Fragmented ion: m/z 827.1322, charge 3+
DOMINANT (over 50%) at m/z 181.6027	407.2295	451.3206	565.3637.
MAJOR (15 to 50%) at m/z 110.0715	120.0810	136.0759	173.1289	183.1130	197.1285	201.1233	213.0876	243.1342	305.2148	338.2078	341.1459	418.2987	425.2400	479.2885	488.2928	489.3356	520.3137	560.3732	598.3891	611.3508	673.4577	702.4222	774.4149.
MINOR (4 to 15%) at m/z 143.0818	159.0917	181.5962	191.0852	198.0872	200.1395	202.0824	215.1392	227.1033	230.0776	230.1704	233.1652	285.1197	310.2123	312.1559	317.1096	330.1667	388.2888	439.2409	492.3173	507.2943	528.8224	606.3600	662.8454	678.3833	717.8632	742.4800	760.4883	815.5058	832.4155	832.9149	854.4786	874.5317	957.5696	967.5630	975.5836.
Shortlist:
1) (tmtpro)-LAAISNTVLFLEEYC(cam)K(tmtpro) (0.99)
Molecular formula: C101[13C]14H185N21[15N]4O32S
Mass error: +2.4 ppm
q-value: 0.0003
Protein: Tripartite motif-containing protein 16 (Trim16, Q99PP9)
Precursor neutral mass: 2478.375 Da
Order not fixed by the main ion series: V8-E13
Fragment matches: y1 = 451.32 | b3 = 560.37 | imm. F = 120.08 | b4 = 673.46 | cleaved tag = 305.21 | y2 = 611.35 | b1 = 418.30 | b2 = 489.34 | imm. Y = 136.08 | y3 = 774.41 | b6 = 874.53 | b7 = 975.58 | b5 = 760.49 | b5-18 = 742.48 | b7-18 = 957.57

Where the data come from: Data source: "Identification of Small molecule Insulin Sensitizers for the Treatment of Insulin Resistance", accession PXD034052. This sample is of Mus musculus origin. Sample details: multiplex: pooled TMTpro-16plex channels of mixed experimental conditions. The enzyme used for digestion was trypsin. Fragment spectra were generated by HCD and measured on Orbitrap Eclipse.